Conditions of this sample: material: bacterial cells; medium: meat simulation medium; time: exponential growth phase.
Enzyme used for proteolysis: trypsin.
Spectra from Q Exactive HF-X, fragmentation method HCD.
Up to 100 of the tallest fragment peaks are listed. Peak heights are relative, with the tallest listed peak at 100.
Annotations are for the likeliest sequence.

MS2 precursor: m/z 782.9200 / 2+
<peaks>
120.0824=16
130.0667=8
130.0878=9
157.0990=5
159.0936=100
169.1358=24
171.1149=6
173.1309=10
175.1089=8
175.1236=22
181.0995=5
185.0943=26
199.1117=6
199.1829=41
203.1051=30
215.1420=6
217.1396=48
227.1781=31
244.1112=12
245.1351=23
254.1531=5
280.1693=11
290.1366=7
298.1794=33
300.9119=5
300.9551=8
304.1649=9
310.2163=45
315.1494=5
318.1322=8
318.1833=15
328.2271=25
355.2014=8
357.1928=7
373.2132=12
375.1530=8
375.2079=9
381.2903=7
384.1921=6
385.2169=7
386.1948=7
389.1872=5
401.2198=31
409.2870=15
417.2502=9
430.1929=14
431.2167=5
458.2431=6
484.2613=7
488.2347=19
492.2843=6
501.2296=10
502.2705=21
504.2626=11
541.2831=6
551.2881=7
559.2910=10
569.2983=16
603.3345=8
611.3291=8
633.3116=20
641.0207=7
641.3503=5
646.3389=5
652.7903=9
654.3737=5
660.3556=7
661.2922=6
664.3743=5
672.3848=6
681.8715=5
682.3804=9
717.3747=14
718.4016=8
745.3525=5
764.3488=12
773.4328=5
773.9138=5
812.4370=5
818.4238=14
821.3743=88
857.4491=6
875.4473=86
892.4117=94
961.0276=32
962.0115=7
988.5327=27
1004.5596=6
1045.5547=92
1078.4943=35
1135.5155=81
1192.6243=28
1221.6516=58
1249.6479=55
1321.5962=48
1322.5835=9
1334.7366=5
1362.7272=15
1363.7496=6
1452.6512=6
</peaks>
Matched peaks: 175.12 (y_1 +R), 304.16 (y_2 +E), 417.25 (y_3 +L), 603.33 (y_4 +W), 717.37 (y_5 +N), 818.42 (y_6 +T), 875.45 (y_7 +G), 988.53 (y_8 +L), 1045.55 (y_9 +G), 1192.62 (y_10 +F), 1249.65 (y_11 +G), 1362.73 (y_12 +L), 681.87 (y_12++), 203.11 (b_2 +TT), 373.21 (b_4 +LG), 185.09 (b_2-H2O), 298.18 (b_3-H2O), 355.20 (b_4-H2O), 502.27 (b_5-H2O), 559.29 (b_6-H2O), 672.38 (b_7-H2O), 175.11 (a_2), 773.91 (p-H2O++), 318.18 (internal LGF), 375.21 (internal LGFG), 120.08 (imm F), 159.09 (imm W)
Assignment: TTLGFGLGTNWLER
Probability: 99%
Theoretical neutral mass: 1563.8045 Da
Matched intensity: 37%
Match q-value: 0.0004
Peptide ends: one end was not made by the enzyme
Stretches of unproven order: none